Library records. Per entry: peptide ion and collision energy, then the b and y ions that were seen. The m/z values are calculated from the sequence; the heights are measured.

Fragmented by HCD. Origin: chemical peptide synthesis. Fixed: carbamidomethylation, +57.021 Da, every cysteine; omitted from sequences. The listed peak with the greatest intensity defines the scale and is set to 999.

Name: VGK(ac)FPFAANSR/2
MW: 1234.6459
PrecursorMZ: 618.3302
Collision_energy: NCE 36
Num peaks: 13
157.0972 20 b2
175.1190 30 y1
262.1510 20 y2
327.2027 539 b3
376.1939 20 y3
381.6983 60 y7^2
447.2310 50 y4
518.2681 80 y5
665.3365 100 y6
762.3893 999 y7
909.4577 280 y8
1079.5632 10 y9
1136.5847 40 y10

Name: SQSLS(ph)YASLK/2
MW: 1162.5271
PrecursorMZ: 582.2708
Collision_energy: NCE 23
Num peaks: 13
147.1128 140 y1
216.0979 829 b2
260.1969 50 y2
303.1299 130 b3
347.2289 110 y3
416.2140 30 b4
418.2660 70 y4
474.7255 40 y8^2
538.7548 70 y9^2
581.3293 40 y5
748.3277 180 y6
861.4117 100 y7
948.4438 999 y8

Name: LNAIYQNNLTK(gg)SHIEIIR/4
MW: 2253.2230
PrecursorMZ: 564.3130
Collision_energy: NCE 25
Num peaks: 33
175.1190 40 y1
228.1343 440 b2
299.1714 400 b3
390.7400 20 y6^2
401.2871 40 y3
404.2349 30 y9^3
412.2554 90 b4
434.2560 60 y7^2
441.9296 20 y10^3
517.9583 40 y12^3
530.3297 80 y4
555.3250 220 y8^2
560.6444 110 y13^3
575.3188 20 b5
605.8488 979 y9^2
614.9989 999 y14^3
643.4138 50 y5
652.6935 270 y15^3
656.3497 30 b16^3
662.3908 370 y10^2
676.3726 430 y16^3
703.3774 100 b6
714.3869 210 y17^3
719.4122 280 y11^2
776.4337 649 y12^2
780.4727 50 y6
817.4203 40 b7
840.4630 220 y13^2
867.5047 90 y7
921.9947 440 y14^2
927.4789 20 b15^2
931.4632 60 b8
978.5367 70 y15^2

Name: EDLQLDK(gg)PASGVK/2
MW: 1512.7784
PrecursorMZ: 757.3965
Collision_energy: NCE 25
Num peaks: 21
147.1128 130 y1
245.0768 190 b2
303.2027 80 y3
358.1609 190 b3
390.2347 110 y4
461.2718 30 y5
486.2195 310 b4
514.7904 70 y9^2
558.3246 949 y6
578.8196 200 y10^2
599.3035 260 b5
635.3617 490 y11^2
692.8752 60 y12^2
714.3304 140 b6
800.4625 509 y7
915.4894 999 y8
956.4683 200 b7
1028.5735 999 y9
1156.6321 220 y10
1211.5902 30 b10
1367.6802 50 b12

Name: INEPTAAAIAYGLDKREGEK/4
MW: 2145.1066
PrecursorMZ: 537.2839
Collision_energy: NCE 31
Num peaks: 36
147.1128 20 y1
228.1343 180 b2
333.1768 20 y3
357.1768 100 b3
373.7114 80 y6^2
398.8753 30 y10^3
422.5543 40 y11^3
431.2249 40 y7^2
454.2296 10 b4
460.2490 50 y12^3
483.9281 20 y13^3
487.7669 30 y8^2
507.6071 30 y14^3
516.2776 230 y9^2
531.2861 40 y15^3
555.2773 20 b5
597.3196 370 y17^3
597.8093 559 y10^2
618.3206 50 y5
624.3268 110 b18^3
626.3144 140 b6
633.3279 999 y11^2
667.3409 40 b19^3
678.3481 30 y19^3
689.8699 420 y12^2
697.3515 130 b7
725.3884 420 y13^2
746.4155 60 y6
760.9070 290 y14^2
768.3887 200 b8
796.4255 180 y15^2
846.9494 110 y16^2
861.4424 50 y7
895.4758 230 y17^2
1031.5480 30 y9
1194.6113 20 y10